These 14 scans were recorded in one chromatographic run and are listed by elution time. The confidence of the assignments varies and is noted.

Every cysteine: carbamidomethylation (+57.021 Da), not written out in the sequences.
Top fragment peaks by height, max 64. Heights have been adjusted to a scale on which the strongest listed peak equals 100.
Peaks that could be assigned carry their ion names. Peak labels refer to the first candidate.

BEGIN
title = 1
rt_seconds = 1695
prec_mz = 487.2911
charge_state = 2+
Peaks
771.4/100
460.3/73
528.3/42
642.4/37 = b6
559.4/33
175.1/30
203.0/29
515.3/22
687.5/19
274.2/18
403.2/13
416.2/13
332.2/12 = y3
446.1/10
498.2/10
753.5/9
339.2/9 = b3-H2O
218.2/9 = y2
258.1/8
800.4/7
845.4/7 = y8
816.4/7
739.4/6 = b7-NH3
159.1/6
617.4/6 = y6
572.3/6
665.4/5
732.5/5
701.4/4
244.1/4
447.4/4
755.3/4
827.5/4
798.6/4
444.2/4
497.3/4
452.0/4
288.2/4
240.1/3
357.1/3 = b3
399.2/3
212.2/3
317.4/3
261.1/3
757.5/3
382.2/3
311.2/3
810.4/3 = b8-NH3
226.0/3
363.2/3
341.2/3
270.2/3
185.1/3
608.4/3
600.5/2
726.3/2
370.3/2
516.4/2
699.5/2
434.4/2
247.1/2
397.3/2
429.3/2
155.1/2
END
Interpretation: KLDTAINAK
Confidence: 0.90
Not ruled out: n/a
Chemical formula: C42H76N12O14; Precursor mass error: +7.4 ppm; Neutral mass: 972.568 Da

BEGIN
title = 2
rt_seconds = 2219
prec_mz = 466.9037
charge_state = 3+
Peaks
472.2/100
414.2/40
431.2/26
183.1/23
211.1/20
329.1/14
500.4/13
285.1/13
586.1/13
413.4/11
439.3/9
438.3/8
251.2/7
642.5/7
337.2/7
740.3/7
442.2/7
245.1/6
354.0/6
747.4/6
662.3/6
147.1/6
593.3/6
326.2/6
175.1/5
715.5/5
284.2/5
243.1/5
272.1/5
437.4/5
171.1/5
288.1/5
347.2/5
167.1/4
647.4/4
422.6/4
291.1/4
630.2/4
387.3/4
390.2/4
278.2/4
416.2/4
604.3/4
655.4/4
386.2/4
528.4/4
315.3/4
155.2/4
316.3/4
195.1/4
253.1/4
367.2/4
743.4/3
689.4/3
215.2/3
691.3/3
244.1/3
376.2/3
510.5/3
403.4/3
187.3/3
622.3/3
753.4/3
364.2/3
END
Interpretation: unknown
Neutral mass: 1397.689 Da

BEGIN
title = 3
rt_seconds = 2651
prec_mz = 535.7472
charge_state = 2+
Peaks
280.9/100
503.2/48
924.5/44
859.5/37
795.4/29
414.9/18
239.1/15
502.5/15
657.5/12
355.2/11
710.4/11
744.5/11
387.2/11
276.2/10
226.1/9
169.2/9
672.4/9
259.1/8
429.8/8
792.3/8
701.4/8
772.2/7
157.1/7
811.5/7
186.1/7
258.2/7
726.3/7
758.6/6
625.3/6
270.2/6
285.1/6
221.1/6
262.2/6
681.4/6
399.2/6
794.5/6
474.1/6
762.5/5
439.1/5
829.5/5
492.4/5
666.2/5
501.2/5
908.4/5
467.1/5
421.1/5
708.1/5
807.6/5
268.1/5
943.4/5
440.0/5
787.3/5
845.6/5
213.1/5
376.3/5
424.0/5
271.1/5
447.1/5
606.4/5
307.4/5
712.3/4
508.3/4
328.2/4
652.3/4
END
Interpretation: no peptide assigned
Neutral mass: 1069.480 Da

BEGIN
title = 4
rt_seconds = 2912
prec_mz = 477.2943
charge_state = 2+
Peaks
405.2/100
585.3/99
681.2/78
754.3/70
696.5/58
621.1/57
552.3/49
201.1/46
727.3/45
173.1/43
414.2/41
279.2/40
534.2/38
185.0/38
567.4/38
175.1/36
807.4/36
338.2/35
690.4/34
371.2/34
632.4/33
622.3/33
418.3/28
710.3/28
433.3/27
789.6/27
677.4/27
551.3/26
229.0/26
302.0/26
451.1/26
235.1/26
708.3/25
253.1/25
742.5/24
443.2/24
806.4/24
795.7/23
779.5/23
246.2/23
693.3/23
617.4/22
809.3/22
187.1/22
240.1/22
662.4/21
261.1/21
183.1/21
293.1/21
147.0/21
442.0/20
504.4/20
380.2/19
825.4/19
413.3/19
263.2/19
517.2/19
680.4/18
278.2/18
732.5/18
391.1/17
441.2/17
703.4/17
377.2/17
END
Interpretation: not identified
Neutral mass: 952.574 Da

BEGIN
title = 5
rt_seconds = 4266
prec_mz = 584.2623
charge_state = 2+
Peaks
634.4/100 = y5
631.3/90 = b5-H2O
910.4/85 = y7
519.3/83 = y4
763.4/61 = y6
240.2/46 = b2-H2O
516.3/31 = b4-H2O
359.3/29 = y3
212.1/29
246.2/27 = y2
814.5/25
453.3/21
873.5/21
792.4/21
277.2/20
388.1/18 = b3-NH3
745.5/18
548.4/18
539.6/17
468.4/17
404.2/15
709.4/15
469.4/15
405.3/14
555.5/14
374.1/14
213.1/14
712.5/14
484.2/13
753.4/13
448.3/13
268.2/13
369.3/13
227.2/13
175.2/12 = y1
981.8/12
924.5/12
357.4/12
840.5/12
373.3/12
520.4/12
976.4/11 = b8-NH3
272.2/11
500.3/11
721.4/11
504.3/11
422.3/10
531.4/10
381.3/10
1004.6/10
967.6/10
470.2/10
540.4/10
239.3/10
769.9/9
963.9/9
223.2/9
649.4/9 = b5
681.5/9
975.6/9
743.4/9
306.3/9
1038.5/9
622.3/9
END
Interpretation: QEFEDCIAR
Confidence: 0.99
Not ruled out: n/a
Chemical formula: C48H74N14O18S; Precursor mass error: +6.4 ppm; Neutral mass: 1166.510 Da

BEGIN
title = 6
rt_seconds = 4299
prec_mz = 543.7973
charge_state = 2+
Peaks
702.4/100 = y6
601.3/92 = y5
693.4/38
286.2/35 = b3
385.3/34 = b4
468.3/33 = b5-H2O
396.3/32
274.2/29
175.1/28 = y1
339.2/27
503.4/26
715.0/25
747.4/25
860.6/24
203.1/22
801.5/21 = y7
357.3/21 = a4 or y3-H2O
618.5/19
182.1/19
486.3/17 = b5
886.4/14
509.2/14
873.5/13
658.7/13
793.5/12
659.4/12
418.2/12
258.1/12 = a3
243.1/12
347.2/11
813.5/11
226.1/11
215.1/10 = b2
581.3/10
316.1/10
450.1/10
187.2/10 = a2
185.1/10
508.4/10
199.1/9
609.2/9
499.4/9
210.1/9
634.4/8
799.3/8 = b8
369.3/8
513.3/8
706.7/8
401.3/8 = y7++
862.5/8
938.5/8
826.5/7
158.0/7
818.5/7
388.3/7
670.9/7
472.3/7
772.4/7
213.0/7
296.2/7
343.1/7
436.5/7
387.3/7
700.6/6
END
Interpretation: VDAVTPESLR
Confidence: 0.95
Not ruled out: n/a
Chemical formula: C46H79N13O17; Precursor mass error: +7.7 ppm; Neutral mass: 1085.580 Da

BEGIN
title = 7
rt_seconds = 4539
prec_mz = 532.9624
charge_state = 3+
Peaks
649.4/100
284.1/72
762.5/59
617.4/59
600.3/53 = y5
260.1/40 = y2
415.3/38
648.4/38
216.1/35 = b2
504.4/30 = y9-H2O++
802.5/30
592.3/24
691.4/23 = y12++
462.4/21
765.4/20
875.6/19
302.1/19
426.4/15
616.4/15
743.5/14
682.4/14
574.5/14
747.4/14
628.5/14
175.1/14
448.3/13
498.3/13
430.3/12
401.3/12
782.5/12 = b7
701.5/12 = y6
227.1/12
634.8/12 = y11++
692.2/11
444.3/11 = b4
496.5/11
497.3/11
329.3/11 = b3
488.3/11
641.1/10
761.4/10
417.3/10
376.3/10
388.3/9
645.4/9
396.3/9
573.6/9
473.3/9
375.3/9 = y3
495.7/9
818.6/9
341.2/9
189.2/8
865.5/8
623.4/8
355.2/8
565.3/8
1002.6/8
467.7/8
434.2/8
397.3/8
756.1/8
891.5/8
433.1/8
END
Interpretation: TNLDKPLNTPQDLK
Confidence: 0.85
Not ruled out: n/a
Chemical formula: C69H117N19O24; Precursor mass error: +8.4 ppm; Neutral mass: 1595.865 Da

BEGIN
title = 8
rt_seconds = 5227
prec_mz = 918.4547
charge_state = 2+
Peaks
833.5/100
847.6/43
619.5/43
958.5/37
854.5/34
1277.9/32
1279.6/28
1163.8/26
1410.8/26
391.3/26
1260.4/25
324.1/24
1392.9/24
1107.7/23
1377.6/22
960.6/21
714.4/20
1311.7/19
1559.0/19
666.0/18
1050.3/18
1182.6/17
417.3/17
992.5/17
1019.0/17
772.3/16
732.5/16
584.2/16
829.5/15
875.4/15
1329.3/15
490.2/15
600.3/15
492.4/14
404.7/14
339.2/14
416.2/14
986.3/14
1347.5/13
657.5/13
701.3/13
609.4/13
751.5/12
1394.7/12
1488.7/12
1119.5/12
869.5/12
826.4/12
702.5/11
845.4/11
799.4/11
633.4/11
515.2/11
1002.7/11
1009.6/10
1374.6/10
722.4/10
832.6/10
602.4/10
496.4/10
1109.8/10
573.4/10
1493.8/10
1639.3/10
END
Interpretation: unassigned
Neutral mass: 1834.895 Da

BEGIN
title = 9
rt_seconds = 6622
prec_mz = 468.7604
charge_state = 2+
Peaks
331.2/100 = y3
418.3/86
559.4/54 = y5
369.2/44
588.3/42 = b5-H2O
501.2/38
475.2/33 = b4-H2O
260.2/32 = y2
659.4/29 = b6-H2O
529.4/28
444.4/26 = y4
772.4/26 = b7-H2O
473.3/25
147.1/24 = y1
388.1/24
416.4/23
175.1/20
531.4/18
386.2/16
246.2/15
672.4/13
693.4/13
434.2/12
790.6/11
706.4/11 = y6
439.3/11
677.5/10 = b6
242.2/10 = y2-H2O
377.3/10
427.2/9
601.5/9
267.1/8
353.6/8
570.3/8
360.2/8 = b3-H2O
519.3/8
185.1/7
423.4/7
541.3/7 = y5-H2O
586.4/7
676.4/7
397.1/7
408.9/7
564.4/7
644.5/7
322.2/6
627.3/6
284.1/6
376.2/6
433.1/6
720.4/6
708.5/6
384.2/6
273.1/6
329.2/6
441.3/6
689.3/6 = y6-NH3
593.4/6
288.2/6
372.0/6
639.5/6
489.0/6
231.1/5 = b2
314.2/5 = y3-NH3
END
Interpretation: ETFDLALK
Confidence: 0.95
Not ruled out: n/a
Chemical formula: C43H69N9O14; Precursor mass error: +10.5 ppm; Neutral mass: 935.506 Da

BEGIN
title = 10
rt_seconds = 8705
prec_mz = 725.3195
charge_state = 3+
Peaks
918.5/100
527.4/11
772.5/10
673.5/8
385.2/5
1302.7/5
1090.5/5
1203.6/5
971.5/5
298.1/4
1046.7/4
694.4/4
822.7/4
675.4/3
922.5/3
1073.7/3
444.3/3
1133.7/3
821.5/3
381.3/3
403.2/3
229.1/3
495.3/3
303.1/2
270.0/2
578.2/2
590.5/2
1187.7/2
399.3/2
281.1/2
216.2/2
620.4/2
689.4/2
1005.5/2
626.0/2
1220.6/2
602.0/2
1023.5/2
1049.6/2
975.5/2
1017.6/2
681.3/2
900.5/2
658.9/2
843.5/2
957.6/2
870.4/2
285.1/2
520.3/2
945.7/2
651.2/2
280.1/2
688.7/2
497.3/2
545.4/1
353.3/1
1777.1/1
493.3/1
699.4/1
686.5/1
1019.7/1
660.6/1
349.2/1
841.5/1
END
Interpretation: unidentified
Neutral mass: 2172.937 Da

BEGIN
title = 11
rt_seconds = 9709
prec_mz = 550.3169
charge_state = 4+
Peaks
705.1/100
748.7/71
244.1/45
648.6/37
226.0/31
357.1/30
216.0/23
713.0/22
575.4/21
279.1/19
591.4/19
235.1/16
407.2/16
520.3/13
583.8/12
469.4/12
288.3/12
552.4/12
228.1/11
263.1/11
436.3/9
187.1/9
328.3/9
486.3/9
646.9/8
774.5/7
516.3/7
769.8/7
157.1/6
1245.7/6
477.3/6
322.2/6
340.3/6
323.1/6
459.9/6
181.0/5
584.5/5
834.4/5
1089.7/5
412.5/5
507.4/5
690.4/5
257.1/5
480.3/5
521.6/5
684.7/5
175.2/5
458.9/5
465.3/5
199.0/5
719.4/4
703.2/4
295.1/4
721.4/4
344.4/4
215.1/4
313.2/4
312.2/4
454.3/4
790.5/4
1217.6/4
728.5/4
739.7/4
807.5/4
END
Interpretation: no peptide assigned
Neutral mass: 2197.238 Da

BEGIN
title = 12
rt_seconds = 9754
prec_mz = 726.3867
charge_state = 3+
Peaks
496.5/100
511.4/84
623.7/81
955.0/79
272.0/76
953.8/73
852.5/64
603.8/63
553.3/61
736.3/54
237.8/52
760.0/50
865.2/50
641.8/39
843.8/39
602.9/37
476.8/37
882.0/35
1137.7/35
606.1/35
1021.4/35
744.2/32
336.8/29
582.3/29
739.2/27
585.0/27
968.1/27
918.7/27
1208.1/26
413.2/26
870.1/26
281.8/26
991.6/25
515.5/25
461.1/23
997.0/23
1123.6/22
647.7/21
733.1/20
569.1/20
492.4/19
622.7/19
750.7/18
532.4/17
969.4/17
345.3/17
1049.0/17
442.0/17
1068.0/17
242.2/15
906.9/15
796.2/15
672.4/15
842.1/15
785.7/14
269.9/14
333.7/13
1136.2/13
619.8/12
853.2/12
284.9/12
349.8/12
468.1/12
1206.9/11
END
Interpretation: no reliable match
Neutral mass: 2176.138 Da

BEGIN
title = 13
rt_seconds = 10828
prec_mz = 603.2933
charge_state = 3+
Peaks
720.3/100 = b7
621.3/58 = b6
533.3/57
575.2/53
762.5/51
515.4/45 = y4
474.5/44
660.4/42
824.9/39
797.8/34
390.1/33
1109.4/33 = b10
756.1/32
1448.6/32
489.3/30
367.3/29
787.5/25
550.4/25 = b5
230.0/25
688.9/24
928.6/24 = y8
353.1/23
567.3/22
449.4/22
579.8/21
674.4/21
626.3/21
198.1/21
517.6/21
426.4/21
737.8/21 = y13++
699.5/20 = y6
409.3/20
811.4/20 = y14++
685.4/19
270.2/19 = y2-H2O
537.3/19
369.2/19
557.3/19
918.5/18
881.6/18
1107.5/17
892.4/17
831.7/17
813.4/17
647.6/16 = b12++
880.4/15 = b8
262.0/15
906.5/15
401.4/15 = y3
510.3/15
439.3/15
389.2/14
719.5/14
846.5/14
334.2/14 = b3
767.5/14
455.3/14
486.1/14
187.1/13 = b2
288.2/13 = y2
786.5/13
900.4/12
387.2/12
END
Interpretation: DAFDTAVCNDLANILR
Confidence: 0.98
Not ruled out: n/a
Chemical formula: C76H122N22O27S; Precursor mass error: +0.6 ppm; Neutral mass: 1806.858 Da

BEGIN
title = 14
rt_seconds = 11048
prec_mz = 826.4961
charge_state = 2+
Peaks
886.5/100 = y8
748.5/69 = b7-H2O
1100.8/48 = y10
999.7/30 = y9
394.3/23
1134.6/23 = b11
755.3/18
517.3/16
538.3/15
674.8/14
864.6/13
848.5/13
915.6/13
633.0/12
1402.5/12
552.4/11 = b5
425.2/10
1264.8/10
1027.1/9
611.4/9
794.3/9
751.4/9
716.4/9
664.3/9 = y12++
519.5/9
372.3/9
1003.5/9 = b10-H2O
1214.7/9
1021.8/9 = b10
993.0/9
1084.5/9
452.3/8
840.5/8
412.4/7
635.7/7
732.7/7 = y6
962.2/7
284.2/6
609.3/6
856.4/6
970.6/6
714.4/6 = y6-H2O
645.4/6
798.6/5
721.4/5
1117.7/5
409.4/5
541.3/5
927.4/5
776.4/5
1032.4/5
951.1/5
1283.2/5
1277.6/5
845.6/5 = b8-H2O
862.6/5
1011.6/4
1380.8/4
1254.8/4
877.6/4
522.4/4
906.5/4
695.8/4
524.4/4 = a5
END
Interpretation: DIPLITIPGTLFPVR
Confidence: 0.90
Not ruled out: n/a
Chemical formula: C79H130N18O20; Precursor mass error: +4.1 ppm; Neutral mass: 1650.978 Da

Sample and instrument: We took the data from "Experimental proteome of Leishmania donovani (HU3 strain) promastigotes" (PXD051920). Material from Leishmania donovani was analysed. Sample details: strain: HU3; material: promastigote cells; time: mid-logarithmic growth phase; medium: RPMI with 10% fetal bovine serum and hemin. The digestion used trypsin. MS instrument: LTQ Orbitrap Velos. Fragment masses are of low resolution, good to about 0.5 m/z.